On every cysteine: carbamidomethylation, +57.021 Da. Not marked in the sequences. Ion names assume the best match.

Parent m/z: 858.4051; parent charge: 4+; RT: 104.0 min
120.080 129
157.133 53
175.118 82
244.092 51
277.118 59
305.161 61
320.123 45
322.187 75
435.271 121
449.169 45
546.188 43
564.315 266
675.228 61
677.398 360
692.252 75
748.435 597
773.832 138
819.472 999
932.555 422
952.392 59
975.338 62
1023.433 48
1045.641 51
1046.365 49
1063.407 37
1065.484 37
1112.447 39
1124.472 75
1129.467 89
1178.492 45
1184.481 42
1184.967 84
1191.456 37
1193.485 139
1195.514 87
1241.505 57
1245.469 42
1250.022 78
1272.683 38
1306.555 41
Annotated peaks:
m/z 819.47: y7
m/z 748.44: y6
m/z 932.56: y8
m/z 677.40: y5
m/z 564.32: y4
m/z 1193.49: b23^2
m/z 120.08: immonium F
m/z 435.27: y3
m/z 1184.97: b23-17^2
m/z 175.12: y1
m/z 1250.02: b24^2
m/z 322.19: y2
m/z 692.25: b6
m/z 975.34: b9-17
m/z 305.16: y2-17
m/z 675.23: b6-17
m/z 277.12: int. FE
m/z 1241.51: b24-17^2
m/z 244.09: int. EN
m/z 1045.64: y9
m/z 1046.37: b10-17
m/z 320.12: b3
m/z 449.17: b4
m/z 546.19: b5-17
m/z 1245.47: b12-17
m/z 1184.48: b23-18^2
m/z 1306.56: b25^2
m/z 1191.46: b11
Assignment: GDFENEGNEAQATANQHNGSADQLLAAIEIFR
Confidence: 90%
Molecular formula: C144H220N44O54
Theoretical neutral mass: 3429.5822 Da
Mass error: +2.7 ppm
Order not shown by the fragments: G1-F3, N5-E6, G7-Q11, A12-Q23

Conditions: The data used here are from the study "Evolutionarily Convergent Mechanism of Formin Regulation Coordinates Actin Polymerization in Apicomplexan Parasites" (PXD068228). The sample derives from Toxoplasma gondii ME49. Cleavage enzyme: trypsin. Spectrometer: Orbitrap Eclipse.